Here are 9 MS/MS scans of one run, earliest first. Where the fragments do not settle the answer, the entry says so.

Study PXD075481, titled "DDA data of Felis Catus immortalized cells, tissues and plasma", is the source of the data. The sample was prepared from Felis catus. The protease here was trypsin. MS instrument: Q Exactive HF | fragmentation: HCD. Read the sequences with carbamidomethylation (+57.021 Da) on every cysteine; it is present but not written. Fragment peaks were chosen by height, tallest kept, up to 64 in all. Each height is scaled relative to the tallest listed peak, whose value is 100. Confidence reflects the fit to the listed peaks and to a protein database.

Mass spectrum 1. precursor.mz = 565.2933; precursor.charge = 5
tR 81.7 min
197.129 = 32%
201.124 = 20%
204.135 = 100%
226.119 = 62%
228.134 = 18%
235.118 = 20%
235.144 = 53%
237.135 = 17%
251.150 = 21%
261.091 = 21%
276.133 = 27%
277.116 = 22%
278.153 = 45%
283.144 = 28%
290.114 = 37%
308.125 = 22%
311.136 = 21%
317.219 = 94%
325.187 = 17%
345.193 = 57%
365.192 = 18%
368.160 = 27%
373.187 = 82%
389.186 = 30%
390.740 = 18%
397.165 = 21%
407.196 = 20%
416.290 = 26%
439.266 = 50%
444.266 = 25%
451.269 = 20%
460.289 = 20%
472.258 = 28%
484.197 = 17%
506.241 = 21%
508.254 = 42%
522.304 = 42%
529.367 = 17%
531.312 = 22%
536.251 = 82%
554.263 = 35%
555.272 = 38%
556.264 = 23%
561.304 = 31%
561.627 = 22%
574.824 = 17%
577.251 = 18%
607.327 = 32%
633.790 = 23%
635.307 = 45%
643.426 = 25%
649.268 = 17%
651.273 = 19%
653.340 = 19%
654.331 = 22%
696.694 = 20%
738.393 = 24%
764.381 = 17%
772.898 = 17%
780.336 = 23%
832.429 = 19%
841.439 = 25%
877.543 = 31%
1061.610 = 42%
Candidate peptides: {"VPAGFYVGSYVHGAMHSPSPHNLVLGK selected as M+1": 0.99}
Modified residues: none
Taxon: Felis catus
Order not shown by the fragments: V1-P2, A3-G4, G8-V11, G13-H16, P18-S19, G26-K27
Fragment assignments: 204.135 -> y2+; 317.219 -> y3+; 416.290 -> y4+; 529.367 -> y5+; 643.426 -> y6+; 390.740 -> y7++; 439.266 -> y8++; 1061.610 -> y10+; 531.312 -> y10++; 574.824 -> y11++; 772.898 -> y15++; 841.439 -> y16++; 696.694 -> y20+++; 197.129 -> b2+; 325.187 -> b4+; 472.258 -> b5+; 635.307 -> b6+; 522.304 -> y10-H2O++; 764.381 -> y15-NH3++; 832.429 -> y16-H2O++; 607.327 -> a6+; 226.119 -> int. PAG; 276.133 -> int. AGF; 290.114 -> int. GSY-H2O; 308.125 -> int. GSY; 365.192 -> int. HNL; 368.160 -> int. GFY; 373.187 -> int. PAGF; 397.165 -> int. HGAM; 407.196 -> int. YVGS; 536.251 -> int. PAGFY

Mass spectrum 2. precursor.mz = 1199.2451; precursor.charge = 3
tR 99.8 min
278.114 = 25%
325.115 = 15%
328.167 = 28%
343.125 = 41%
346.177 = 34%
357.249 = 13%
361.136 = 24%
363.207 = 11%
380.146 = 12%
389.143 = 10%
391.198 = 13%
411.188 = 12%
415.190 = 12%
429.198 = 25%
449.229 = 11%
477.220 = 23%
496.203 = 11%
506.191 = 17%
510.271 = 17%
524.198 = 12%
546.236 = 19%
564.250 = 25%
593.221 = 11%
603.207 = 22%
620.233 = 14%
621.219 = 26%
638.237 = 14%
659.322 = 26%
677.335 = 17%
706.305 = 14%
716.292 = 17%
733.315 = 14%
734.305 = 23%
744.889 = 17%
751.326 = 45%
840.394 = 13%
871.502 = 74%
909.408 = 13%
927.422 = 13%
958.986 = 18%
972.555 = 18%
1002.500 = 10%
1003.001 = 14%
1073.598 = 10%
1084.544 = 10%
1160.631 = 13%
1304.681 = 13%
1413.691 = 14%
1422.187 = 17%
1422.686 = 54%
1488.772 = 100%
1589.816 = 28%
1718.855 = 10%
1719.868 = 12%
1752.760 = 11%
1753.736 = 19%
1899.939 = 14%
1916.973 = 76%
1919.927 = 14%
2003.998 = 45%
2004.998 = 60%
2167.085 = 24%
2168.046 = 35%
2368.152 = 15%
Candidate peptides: {"SGSEYNLPTFMSLYSPTETPSGSSTTPSSSRPLK selected as M+2": 0.90}
Modified residues: none
Taxon: Felis catus
Order not shown by the fragments: S1-E4, P8-L13, P16-T17, P20-S21, G22-S23, P27-R31, P32-K34
Fragment assignments: 357.249 -> y3+; 871.502 -> y8+; 972.555 -> y9+; 1073.598 -> y10+; 1160.631 -> y11+; 1304.681 -> y13+; 1488.772 -> y15+; 744.889 -> y15++; 1589.816 -> y16+; 1718.855 -> y17+; 1916.973 -> y19+; 958.986 -> y19++; 2003.998 -> y20+; 1002.500 -> y20++; 2167.085 -> y21+; 1422.187 -> y27++; 361.136 -> b4+; 524.198 -> b5+; 638.237 -> b6+; 751.326 -> b7+; 1899.939 -> y19-NH3+; 1413.691 -> y27-NH3++; 343.125 -> b4-H2O+; 506.191 -> b5-H2O+; 620.233 -> b6-H2O+; 621.219 -> b6-NH3+; 733.315 -> b7-H2O+; 734.305 -> b7-NH3+; 496.203 -> a5+; 278.114 -> int. YN; 328.167 -> int. PTF-H2O; 346.177 -> int. PTF; 380.146 -> int. SEY; 391.198 -> int. YNL; 429.198 -> int. PTET; 477.220 -> int. PTFM; 564.250 -> int. PTFMS; 677.335 -> int. PTFMSL; 1003.001 -> y20++ 13C; 1422.686 -> y27++ 13C; 1719.868 -> y17+ 13C; 2004.998 -> y20+ 13C

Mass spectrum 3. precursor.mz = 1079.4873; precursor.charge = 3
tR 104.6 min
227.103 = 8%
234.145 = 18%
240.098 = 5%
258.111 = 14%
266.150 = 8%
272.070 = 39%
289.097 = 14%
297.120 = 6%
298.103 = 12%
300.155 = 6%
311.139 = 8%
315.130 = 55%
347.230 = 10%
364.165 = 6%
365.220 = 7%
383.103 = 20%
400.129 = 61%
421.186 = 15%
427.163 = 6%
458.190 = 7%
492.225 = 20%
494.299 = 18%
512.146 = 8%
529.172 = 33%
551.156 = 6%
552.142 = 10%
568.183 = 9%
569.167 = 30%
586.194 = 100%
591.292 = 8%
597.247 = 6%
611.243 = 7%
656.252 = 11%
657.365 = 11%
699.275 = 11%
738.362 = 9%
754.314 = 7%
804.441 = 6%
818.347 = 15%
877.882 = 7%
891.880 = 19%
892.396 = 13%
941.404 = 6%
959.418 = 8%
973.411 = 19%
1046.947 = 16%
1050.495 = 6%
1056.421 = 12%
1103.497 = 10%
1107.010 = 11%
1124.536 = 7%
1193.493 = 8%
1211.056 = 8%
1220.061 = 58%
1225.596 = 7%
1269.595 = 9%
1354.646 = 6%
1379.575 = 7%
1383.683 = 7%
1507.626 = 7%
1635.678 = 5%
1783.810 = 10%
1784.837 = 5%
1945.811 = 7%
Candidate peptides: {"CQQ[Ammonia-loss]EGLVPEGGAEDERDHWQQFYFLSK": 0.65, "CQ[Ammonia-loss]QEGLVPEGGAEDERDHWQQFYFLSK": 0.10}
Fragment assignments (top candidate): 234.145 -> y2+; 347.230 -> y3+; 494.299 -> y4+; 657.365 -> y5+; 804.441 -> y6+; 1383.683 -> y10+; 1107.010 -> y18++; 1220.061 -> y20++; 1269.595 -> y21++; 1354.646 -> y23++; 289.097 -> b2+; 400.129 -> b3+; 529.172 -> b4+; 586.194 -> b5+; 699.275 -> b6+; 1211.056 -> y20-H2O++; 272.070 -> b2-NH3+; 383.103 -> b3-NH3+; 512.146 -> b4-NH3+; 568.183 -> b5-H2O+; 569.167 -> b5-NH3+; 227.103 -> int. PE; 240.098 -> int. QQ[Ammonia-loss]; 258.111 -> int. GAE; 298.103 -> int. Q[Ammonia-loss]EG; 300.155 -> int. EGL; 311.139 -> int. FY; 315.130 -> int. EGGA

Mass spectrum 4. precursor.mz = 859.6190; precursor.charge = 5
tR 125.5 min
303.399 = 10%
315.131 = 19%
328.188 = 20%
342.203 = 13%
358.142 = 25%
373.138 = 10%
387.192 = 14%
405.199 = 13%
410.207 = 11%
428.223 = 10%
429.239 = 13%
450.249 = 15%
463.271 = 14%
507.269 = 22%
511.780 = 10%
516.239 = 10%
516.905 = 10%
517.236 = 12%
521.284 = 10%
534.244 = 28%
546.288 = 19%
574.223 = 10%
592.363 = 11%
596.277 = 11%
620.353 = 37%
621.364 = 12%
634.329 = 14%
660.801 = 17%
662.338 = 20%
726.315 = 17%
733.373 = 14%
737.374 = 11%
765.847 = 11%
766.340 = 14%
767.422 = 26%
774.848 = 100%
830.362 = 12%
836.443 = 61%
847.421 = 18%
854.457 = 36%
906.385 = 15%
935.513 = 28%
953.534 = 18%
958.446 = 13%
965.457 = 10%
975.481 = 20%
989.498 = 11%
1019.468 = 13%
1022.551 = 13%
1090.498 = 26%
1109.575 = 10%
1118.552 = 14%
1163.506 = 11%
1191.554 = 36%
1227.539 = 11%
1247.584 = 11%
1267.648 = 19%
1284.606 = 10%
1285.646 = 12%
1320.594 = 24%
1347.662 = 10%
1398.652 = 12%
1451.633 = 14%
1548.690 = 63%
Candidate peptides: {"VNVHGIFSVSSASLVEVLKFEENEEPMETDQNAKEEEK selected as M+2": 0.98}
Modified residues: none
Taxon: Felis catus
Order not shown by the fragments: V1-H4, S10-S13, V15-L18, F20-E25, E36-K38
Fragment assignments: 405.199 -> y3+; 534.244 -> y4+; 662.338 -> y5+; 733.373 -> y6+; 847.421 -> y7+; 975.481 -> y8+; 1090.498 -> y9+; 1191.554 -> y10+; 596.277 -> y10++; 1320.594 -> y11+; 660.801 -> y11++; 1451.633 -> y12+; 726.315 -> y12++; 1548.690 -> y13+; 774.848 -> y13++; 516.905 -> y13+++; 1163.506 -> y19++; 1227.539 -> y20++; 965.457 -> y24+++; 450.249 -> b4+; 507.269 -> b5+; 620.353 -> b6+; 767.422 -> b7+; 854.457 -> b8+; 953.534 -> b9+; 1285.646 -> b13+; 387.192 -> y3-H2O+; 516.239 -> y4-H2O+; 958.446 -> y8-NH3+; 765.847 -> y13-H2O++; 766.340 -> y13-NH3++; 830.362 -> y14-H2O++; 836.443 -> b8-H2O+; 935.513 -> b9-H2O+; 1022.551 -> b10-H2O+; 511.780 -> b10-H2O++; 1109.575 -> b11-H2O+; 1267.648 -> b13-H2O+; 634.329 -> b13-H2O++; 592.363 -> a6+; 328.188 -> int. VEV; 342.203 -> int. LVE; 358.142 -> int. EPM; 373.138 -> int. EEN; 429.239 -> int. SLVE; 574.223 -> int. PMETD; 517.236 -> y13+++ 13C

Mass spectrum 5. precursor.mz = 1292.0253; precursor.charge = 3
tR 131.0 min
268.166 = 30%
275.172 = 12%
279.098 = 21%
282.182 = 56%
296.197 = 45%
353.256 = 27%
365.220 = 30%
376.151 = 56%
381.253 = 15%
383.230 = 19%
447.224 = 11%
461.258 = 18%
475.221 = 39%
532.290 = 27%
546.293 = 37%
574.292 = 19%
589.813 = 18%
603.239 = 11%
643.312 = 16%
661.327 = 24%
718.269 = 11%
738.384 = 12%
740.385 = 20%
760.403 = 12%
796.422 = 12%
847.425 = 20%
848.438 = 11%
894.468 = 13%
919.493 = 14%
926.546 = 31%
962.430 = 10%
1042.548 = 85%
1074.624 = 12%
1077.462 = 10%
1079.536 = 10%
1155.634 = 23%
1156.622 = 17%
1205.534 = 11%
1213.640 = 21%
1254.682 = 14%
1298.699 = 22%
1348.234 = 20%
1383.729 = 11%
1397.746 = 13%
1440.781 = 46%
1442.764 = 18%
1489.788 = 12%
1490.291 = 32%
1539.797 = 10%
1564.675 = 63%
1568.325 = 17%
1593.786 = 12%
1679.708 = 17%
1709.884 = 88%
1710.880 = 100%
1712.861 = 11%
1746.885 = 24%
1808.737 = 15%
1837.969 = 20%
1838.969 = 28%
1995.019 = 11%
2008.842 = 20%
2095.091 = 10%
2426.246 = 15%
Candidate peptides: {"LPAVGGNEGVGQVVAVGSSVTGVKPGDWVIPANAGLGTWR selected as M+2": 0.80, "LPAVGGNEGVGQ[Deamidated]VVAVGSSVTGVKPGDWVIPANAGLGTWR selected as M+1": 0.10}
Taxon: Felis catus
Fragment assignments (top candidate): 760.403 -> y7+; 1042.548 -> y10+; 1155.634 -> y11+; 1254.682 -> y12+; 1440.781 -> y13+; 1709.884 -> y16+; 1837.969 -> y17+; 919.493 -> y17++; 2095.091 -> y20+; 1489.788 -> y30++; 282.182 -> b3+; 381.253 -> b4+; 738.384 -> b8+; 894.468 -> b10+; 1079.536 -> b12+; 353.256 -> a4+; 268.166 -> int. PAV; 1490.291 -> y30++ 13C; 1710.880 -> y16+ 13C; 1838.969 -> y17+ 13C

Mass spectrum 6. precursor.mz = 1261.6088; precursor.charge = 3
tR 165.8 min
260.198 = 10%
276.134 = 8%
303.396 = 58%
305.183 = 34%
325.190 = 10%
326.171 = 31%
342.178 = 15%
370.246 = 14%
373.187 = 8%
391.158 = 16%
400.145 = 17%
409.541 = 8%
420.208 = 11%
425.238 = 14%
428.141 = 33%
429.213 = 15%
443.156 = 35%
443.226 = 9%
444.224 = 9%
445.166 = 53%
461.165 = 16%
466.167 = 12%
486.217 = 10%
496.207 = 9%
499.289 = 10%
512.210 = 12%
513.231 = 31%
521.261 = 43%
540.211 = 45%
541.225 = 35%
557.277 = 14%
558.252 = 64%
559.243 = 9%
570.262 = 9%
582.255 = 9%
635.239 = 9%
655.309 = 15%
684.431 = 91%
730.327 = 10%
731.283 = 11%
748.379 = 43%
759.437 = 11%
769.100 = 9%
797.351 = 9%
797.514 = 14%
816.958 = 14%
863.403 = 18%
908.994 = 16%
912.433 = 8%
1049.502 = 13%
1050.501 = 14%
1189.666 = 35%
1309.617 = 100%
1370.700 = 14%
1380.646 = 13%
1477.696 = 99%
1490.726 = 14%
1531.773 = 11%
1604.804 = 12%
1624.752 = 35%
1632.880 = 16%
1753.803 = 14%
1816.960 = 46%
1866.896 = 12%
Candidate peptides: {"SENNLQEDLFDQ[Deamidated]ILAGKLEFPAPYWDNITDSAK": 0.45, "SENNLQEDLFDQILAGKLEFPAPYWDNITDSAK selected as M+1": 0.35, "SENNLQ[Deamidated]EDLFDQILAGKLEFPAPYWDNITDSAK": 0.05}
Taxon: Felis catus
Fragment assignments (top candidate): 305.183 -> y3+; 420.208 -> y4+; 521.261 -> y5+; 748.379 -> y7+; 863.403 -> y8+; 1049.502 -> y9+; 1309.617 -> y11+; 655.309 -> y11++; 1380.646 -> y12+; 1477.696 -> y13+; 1624.752 -> y14+; 1753.803 -> y15+; 1866.896 -> y16+; 1370.700 -> y24++; 445.166 -> b4+; 558.252 -> b5+; 428.141 -> b4-NH3+; 541.225 -> b5-NH3+; 797.351 -> b7-H2O+; 342.178 -> int. NNL; 370.246 -> int. LAGK; 429.213 -> int. PAPY; 486.217 -> int. LQED; 1050.501 -> y9+ 13C

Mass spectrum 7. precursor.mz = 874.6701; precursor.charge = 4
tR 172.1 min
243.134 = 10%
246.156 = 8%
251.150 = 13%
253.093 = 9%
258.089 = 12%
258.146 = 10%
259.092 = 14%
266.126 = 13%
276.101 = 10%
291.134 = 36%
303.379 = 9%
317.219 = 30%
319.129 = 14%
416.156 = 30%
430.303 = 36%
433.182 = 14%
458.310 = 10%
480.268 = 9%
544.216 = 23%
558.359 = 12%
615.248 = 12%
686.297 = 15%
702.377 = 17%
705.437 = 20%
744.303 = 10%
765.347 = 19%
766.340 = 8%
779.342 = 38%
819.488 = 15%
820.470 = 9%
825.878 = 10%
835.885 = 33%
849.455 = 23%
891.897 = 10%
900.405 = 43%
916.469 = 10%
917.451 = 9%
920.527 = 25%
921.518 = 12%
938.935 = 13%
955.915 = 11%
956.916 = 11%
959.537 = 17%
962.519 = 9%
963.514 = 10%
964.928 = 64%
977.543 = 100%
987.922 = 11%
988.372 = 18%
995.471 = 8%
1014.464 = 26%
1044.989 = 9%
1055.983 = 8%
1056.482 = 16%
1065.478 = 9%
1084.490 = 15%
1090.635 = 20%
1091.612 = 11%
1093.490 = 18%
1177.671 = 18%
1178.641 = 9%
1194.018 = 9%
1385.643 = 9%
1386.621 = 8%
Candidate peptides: {"YDHQAEEDLRNWIEEVTGMSIGTNFQLGLK selected as M+2": 0.99}
Modified residues: none
Taxon: Felis catus
Order not shown by the fragments: Y1-H3, E7-D8, L9-N11, T17-G18, G28-K30
Fragment assignments: 317.219 -> y3+; 430.303 -> y4+; 558.359 -> y5+; 705.437 -> y6+; 819.488 -> y7+; 920.527 -> y8+; 977.543 -> y9+; 1090.635 -> y10+; 1177.671 -> y11+; 917.451 -> y24+++; 416.156 -> b3+; 544.216 -> b4+; 615.248 -> b5+; 744.303 -> b6+; 988.372 -> b8+; 686.297 -> b11++; 779.342 -> b12++; 835.885 -> b13++; 900.405 -> b14++; 964.928 -> b15++; 1014.464 -> b16++; 1093.490 -> b18++; 959.537 -> y9-H2O+; 480.268 -> y9-H2O++; 891.897 -> b14-NH3++; 955.915 -> b15-H2O++; 1055.983 -> b17-H2O++; 1056.482 -> b17-NH3++; 1084.490 -> b18-H2O++; 1194.018 -> b20-NH3++; 1386.621 -> b24-NH3++; 243.134 -> int. IE; 253.093 -> int. DH; 258.089 -> int. GMS-H2O; 258.146 -> int. VTG; 259.092 -> int. EE; 266.126 -> int. HQ; 276.101 -> int. GMS

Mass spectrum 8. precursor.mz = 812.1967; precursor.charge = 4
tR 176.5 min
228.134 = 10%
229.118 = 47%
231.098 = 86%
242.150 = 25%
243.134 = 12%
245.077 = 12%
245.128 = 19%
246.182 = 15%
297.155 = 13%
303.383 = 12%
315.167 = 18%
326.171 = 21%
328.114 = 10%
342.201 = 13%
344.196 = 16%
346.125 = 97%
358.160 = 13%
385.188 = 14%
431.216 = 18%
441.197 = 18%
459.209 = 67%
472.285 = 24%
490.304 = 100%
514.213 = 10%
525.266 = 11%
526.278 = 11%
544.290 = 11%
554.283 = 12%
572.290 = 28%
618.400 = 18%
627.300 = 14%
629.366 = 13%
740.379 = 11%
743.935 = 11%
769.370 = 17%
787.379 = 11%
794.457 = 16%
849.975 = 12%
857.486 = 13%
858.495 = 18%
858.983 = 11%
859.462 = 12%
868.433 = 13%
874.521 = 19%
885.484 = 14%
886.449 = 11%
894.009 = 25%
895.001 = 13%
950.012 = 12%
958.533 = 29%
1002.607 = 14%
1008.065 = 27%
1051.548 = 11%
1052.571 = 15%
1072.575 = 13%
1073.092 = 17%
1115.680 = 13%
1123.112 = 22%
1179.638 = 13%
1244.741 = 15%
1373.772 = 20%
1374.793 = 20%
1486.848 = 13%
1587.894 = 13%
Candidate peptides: {"TEDLIQSVLTEVEAQTIEELKQQKPFVK selected as M+2": 0.99}
Modified residues: none
Taxon: Felis catus
Order not shown by the fragments: T1-E2, Q6-S7, P25-F26, V27-K28
Fragment assignments: 246.182 -> y2+; 490.304 -> y4+; 618.400 -> y5+; 874.521 -> y7+; 1002.607 -> y8+; 1115.680 -> y9+; 1244.741 -> y10+; 1373.772 -> y11+; 1486.848 -> y12+; 743.935 -> y12++; 1587.894 -> y13+; 794.457 -> y13++; 858.495 -> y14++; 894.009 -> y15++; 958.533 -> y16++; 1008.065 -> y17++; 1072.575 -> y18++; 1123.112 -> y19++; 1179.638 -> y20++; 231.098 -> b2+; 346.125 -> b3+; 459.209 -> b4+; 572.290 -> b5+; 787.379 -> b7+; 886.449 -> b8+; 857.486 -> y7-NH3+; 849.975 -> y14-NH3++; 885.484 -> y15-NH3++; 950.012 -> y16-NH3++; 328.114 -> b3-H2O+; 441.197 -> b4-H2O+; 554.283 -> b5-H2O+; 769.370 -> b7-H2O+; 868.433 -> b8-H2O+; 431.216 -> a4+; 229.118 -> int. DL; 242.150 -> int. IQ; 243.134 -> int. IE; 245.077 -> int. ED; 245.128 -> int. PF; 297.155 -> int. QSV-H2O; 315.167 -> int. QSV; 342.201 -> int. DLI; 344.196 -> int. PFV; 358.160 -> int. EDL

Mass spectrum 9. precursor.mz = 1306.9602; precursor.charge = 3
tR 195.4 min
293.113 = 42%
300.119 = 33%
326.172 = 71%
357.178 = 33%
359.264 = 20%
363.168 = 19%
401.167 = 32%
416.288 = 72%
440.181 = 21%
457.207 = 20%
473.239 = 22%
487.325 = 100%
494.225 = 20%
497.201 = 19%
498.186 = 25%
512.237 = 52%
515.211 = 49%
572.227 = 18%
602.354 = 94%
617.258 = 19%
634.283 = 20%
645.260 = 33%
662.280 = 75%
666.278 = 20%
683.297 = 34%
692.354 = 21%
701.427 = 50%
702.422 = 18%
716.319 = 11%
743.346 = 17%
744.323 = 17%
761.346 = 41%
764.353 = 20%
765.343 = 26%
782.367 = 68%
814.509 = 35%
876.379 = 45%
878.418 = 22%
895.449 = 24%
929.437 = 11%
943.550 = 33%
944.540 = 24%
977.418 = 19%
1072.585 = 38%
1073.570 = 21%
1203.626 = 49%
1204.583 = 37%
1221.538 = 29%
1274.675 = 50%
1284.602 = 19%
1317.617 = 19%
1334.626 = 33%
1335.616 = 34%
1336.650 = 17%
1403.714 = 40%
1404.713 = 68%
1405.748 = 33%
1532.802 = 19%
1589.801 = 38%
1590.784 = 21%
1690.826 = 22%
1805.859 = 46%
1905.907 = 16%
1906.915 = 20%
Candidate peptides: {"EYFPLDGEGNVIP[Oxidation]SDTNFVDTWEAMEELVDAGLVK selected as M+3": 0.99}
Modified residues: oxidation on P13
Taxon: Felis catus
Order not shown by the fragments: E1-Y2, P4-D6, G7-V11, P13-V19, L33-K35
Fragment assignments: 359.264 -> y3+; 416.288 -> y4+; 487.325 -> y5+; 602.354 -> y6+; 701.427 -> y7+; 814.509 -> y8+; 943.550 -> y9+; 1072.585 -> y10+; 1203.626 -> y11+; 1274.675 -> y12+; 1403.714 -> y13+; 1589.801 -> y14+; 1690.826 -> y15+; 1805.859 -> y16+; 293.113 -> b2+; 440.181 -> b3+; 765.343 -> b6+; 1221.538 -> b11+; 1334.626 -> b12+; 1317.617 -> b12-NH3+; 326.172 -> int. PLD; 357.178 -> int. DAGL; 363.168 -> int. TNF; 473.239 -> int. FPLD; 512.237 -> int. PLDGE; 1404.713 -> y13+ 13C